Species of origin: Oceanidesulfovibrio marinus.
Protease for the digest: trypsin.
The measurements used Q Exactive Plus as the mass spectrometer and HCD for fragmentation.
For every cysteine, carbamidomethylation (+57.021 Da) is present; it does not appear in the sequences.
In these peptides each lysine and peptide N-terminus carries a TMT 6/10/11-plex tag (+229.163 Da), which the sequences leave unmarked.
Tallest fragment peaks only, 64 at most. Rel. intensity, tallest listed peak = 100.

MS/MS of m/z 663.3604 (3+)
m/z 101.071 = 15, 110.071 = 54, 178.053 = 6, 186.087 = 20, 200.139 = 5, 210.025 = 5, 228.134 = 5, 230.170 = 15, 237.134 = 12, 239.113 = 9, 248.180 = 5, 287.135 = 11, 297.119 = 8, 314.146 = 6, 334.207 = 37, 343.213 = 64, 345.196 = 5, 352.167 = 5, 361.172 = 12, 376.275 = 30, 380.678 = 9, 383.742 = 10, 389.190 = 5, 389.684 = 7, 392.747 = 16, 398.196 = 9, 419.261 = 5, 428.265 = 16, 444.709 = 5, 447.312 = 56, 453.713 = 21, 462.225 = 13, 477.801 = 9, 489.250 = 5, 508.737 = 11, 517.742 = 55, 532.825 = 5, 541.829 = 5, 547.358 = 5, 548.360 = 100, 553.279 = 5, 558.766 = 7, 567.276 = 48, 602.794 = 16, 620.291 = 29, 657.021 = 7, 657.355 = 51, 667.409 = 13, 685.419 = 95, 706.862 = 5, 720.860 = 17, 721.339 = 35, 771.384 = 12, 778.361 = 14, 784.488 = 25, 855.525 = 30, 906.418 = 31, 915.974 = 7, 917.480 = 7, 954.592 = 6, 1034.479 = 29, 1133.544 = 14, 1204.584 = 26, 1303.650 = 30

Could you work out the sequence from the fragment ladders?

Charge 3+ and m/z 663.3604 put the neutral mass of the precursor at 1987.059 Da.

y-ion series, C-terminus onward, starting at 19.018 (water plus a proton):
y1 376.275: +357.257 = K(+229.16)
y2 447.312: +71.037 = A
y3 548.360: +101.048 = T
y4 685.419: +137.059 = H
y5 784.488: +99.069 = V
y6 855.525: +71.037 = A
y7 954.592: +99.067 = V
MH+ minus the last y ion: 1033.47 = a stretch that the mass alone does not identify

b-ion series, N-terminus onward, starting at 1.007 (a proton):
b1 345.196: +344.189 = D with the terminal +229.16
b3 489.250: +144.054 = a gap that fits G + S (order open)
b4 620.291: +131.041 = M
b5 721.339: +101.048 = T
b6 778.361: +57.022 = G
b7 906.418: +128.057 = Q
b8 1034.479: +128.061 = Q
b9 1133.544: +99.065 = V
b10 1204.584: +71.040 = A
b11 1303.650: +99.066 = V

So far the sequence reads D{144.054}MTGQQVAVHTAK, with masses in place of the unread parts.

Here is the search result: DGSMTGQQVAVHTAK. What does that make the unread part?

144.054 Da is GS, whose residues add up to 144.053.
Peptide mass: 1987.056 Da (calculated).

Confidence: 99%
Annotated peaks:
548.360	y3
685.419	y4
343.213	y4 2+
447.312	y2
110.071	imm H
657.355	prec-H2O 3+
334.207	y4-H2O 2+
721.339	b5
906.418	b7
855.525	y6
1303.650	b11
376.275	y1
620.291	b4
1034.479	b8
1204.584	b10
784.488	y5
186.087	int GQ
720.860	b12 2+
428.265	y6 2+
392.747	y5 2+
101.071	imm Q
230.170	intact tag
1133.544	b9
778.361	b6
667.409	y4-H2O
771.384	b13 2+
237.134	int VH
287.135	int TGQ
383.742	y5-H2O 2+
239.113	int HT
477.801	y7 2+
954.592	y7
314.146	int GQQ
345.196	b1
541.829	y8 2+
489.250	b3
200.139	int QV-CO
228.134	int QV
419.261	y6-H2O 2+
532.825	y8-H2O 2+